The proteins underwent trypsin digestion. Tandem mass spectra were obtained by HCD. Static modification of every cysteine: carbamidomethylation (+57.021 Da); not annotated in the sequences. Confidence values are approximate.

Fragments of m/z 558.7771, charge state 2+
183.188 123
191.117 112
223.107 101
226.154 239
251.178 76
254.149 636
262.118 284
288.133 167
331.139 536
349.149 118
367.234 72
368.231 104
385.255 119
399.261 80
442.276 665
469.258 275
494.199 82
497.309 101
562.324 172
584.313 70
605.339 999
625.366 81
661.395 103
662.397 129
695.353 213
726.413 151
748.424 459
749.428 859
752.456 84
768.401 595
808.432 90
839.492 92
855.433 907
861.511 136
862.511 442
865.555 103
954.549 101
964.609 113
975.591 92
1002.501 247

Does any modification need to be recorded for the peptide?
Affirmative: carbamylation on the N-terminus.

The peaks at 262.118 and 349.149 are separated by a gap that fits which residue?
Delta = 87.031; match: serine (S) (residue mass 87.032).

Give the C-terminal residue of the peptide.
R (arginine).

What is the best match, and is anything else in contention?
(carb)-AFSYYGPLR
Confidence: confident

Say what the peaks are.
{"y(5)": 605.339, "y(7)": 855.433, "y(4)": 442.276, "y(6)": 768.401, "b(3)-18": 331.139, "b(2)": 262.118, "y(8)": 1002.501, "y(3)": 385.255, "b(3)": 349.149, "y(3)-17": 368.231, "b(4)-18": 494.199}

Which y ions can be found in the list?
y3, y4, y5, y6, y7 and y8.

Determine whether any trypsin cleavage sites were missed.
No site was missed.